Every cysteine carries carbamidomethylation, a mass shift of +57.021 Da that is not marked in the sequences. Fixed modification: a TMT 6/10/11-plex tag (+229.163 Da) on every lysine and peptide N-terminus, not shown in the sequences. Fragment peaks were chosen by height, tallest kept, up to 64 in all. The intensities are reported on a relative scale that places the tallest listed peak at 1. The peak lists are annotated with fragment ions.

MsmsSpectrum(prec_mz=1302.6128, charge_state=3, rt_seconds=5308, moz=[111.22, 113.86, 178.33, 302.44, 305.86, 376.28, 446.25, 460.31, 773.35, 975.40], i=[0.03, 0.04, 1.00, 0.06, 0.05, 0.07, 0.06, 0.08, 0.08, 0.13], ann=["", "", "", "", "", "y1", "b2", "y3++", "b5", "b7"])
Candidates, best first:
  SEPDDSDPFSFDGPEIMGCTGCQIDWKK (60%)
  anything else (40%)

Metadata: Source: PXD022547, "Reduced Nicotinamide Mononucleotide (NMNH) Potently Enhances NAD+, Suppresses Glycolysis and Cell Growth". The sample under study is from Homo sapiens. Conditions of this sample: material: cultured cells. Digest: trypsin. The instrument was Orbitrap Fusion Lumos, and the fragmentation method was HCD.